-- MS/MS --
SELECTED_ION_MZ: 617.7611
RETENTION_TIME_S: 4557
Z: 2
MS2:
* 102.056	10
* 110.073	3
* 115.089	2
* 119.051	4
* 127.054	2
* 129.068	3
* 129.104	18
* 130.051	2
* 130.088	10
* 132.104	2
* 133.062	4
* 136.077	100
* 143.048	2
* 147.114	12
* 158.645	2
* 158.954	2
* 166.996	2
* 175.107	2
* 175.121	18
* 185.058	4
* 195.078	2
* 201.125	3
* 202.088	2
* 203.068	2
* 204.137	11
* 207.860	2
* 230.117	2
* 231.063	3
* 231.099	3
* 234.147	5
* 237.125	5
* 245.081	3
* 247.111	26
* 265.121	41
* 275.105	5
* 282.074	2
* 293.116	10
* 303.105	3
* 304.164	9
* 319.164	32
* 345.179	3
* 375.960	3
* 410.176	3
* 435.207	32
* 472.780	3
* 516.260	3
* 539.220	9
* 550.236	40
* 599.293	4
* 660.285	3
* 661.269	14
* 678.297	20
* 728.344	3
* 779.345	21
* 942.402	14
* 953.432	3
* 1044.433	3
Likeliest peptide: EYYTQN[Deamidated]MER
Confidence in the match: almost certain
Alternatives: none
Calculated mass: 1233.4972 Da
Explained intensity: 63%
Bonds covered: 7 of 8
Protein: Pre-mRNA-splicing factor RBM22 (RBM22, Q9NW64)
Location: 115-123
Order taken from the database: E1-Y2
Annotated peaks: 136.077 imm(Y) | 265.121 a2 | 550.236 y4 | 435.207 y3 | 779.345 y6 | 678.297 y5 | 175.121 y1 | 661.269 y5-NH3 | 942.402 y7 | 293.116 b2 | 102.056 a1 | 539.220 b4-H2O | 304.164 y2 | 275.105 b2-H2O | 660.285 y5-H2O | 230.117 int TQ

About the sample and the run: In terms of species, the sample is from Homo sapiens. Proteolysis was carried out with trypsin. MS/MS fragmentation: HCD.